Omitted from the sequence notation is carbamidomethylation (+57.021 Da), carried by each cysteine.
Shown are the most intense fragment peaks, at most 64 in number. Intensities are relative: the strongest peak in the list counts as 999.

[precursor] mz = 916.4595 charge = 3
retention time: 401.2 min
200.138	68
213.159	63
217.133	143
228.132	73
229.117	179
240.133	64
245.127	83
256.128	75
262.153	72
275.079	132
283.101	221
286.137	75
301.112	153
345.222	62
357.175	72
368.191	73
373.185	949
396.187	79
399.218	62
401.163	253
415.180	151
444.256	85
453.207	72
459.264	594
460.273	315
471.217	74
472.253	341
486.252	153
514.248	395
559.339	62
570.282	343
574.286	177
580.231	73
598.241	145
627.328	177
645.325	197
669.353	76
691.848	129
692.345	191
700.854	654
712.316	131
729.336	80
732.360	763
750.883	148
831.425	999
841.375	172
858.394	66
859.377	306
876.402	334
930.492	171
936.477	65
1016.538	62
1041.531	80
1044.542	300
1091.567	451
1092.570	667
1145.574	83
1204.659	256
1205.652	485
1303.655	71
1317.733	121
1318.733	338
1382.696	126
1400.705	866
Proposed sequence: EGNLSDLFPFQVPGTTNVVSADNGIR
Assignment confidence: 0.99
Alternatives: none in contention
Modified residues: none | Molecular formula: C120H187N33O41 | Precursor mass error: +0.2 ppm | Explained intensity: 65% | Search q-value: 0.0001 | Protein match: acetyl-CoA C-acyltransferase (TRIADDRAFT_50073, B3RSZ4)
Peaks accounted for:
200.138  internal NL-CO
217.133  internal FP-CO
228.132  internal NL
229.117  internal DL
245.127  internal FP
256.128  internal PGT
283.101  b(3)-H2O
301.112  b(3)
345.222  y(3)
357.175  internal PGTT
373.185  internal PFQ
396.187  b(4)-H2O
459.264  y(4)
471.217  internal PGTTN
472.253  internal PFQV
570.282  internal PGTTNV
574.286  y(5)
598.241  b(6)-H2O
645.325  y(6)
691.848  y(14)-H2O++
692.345  y(14)-NH3++
700.854  y(14)++
712.316  b(7)-NH3
729.336  b(7)
732.360  y(7)
831.425  y(8)
858.394  b(8)-H2O
859.377  b(8)-NH3
876.402  b(8)
930.492  y(9)
936.477  y(18)++
1044.542  y(10)
1145.574  y(11)
1303.655  y(13)
1382.696  y(14)-H2O
1400.705  y(14)

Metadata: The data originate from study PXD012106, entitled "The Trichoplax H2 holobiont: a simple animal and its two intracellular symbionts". The sample was sourced from Trichoplax sp. H2. The sample: material: whole animals. Protein digestion was performed with trypsin. Precursors were fragmented using HCD; instrument: Q Exactive.